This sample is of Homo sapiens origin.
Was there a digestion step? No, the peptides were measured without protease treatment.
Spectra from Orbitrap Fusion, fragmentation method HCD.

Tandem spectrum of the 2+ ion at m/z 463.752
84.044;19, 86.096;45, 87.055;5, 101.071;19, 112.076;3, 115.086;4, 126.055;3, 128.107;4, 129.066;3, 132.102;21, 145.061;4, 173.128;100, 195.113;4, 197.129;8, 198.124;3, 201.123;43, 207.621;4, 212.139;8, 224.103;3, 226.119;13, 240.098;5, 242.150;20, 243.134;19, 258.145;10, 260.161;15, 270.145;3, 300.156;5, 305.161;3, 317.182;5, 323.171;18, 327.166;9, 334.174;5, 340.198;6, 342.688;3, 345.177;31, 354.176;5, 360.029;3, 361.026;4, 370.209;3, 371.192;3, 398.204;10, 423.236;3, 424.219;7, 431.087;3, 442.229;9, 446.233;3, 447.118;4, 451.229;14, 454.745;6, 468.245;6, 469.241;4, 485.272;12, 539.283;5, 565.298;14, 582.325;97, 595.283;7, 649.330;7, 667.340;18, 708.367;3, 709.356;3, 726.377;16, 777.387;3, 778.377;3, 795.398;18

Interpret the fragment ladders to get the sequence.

The neutral mass is 925.489 Da for the 2+ precursor at m/z 463.752.

The y-ion series, read from the C-terminus, with a start of 19.018 (water plus a proton):
y1 132.102: +113.084 = L/I
y2 260.161: +128.059 = Q
y4 485.272: +225.111 = possibly P + Q (order not shown)
y5 582.325: +97.053 = P
y7 726.377: +144.052 = possibly G + S (order not shown)
From the last y ion to the intact peptide (MH+): 200.12 = possibly L/I + S, or T + V (order not shown)

b ladder, starting at 1.007 for a proton, read from the N-terminus:
b2 201.123: +200.116 = possibly L/I + S, or T + V (order not shown)
b3 258.145: +57.022 = G
b4 345.177: +87.032 = S
b5 442.229: +97.052 = P
b6 539.283: +97.054 = P
b7 667.340: +128.057 = Q
b8 795.398: +128.058 = Q
From the final b ion to the whole peptide (MH+ minus water): 113.09 = L/I

Reading, N- to C-terminus: {200.116}GSPPQQL (unresolved stretches are given as masses). Leu and Ile weigh the same, so both are written L.

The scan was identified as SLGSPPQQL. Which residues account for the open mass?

200.116: SL, 200.116 by calculation
Whole peptide: calculated 925.487 Da, measured 925.489.

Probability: 99%
Labelled peaks:
m/z 132.102: y(1)
m/z 260.161: y(2)
m/z 485.272: y(4)
m/z 582.325: y(5)
m/z 726.377: y(7)
m/z 201.123: b(2)
m/z 258.145: b(3)
m/z 345.177: b(4)
m/z 442.229: b(5)
m/z 539.283: b(6)
m/z 667.340: b(7)
m/z 795.398: b(8)
m/z 242.150: y(2)-H2O
m/z 243.134: y(2)-NH3
m/z 370.209: y(3)-H2O
m/z 371.192: y(3)-NH3
m/z 468.245: y(4)-NH3
m/z 565.298: y(5)-NH3
m/z 708.367: y(7)-H2O
m/z 709.356: y(7)-NH3
m/z 327.166: b(4)-H2O
m/z 424.219: b(5)-H2O
m/z 649.330: b(7)-H2O
m/z 777.387: b(8)-H2O
m/z 778.377: b(8)-NH3
m/z 173.128: a(2)
m/z 317.182: a(4)
m/z 454.745: precursor-H2O++
m/z 145.061: int GS
m/z 195.113: int PP
m/z 198.124: int PQ-CO
m/z 226.119: int PQ
m/z 323.171: int PPQ
m/z 354.176: int PQQ
m/z 451.229: int PPQQ
m/z 84.044: immonium Q-NH3
m/z 86.096: immonium L/I
m/z 101.071: immonium Q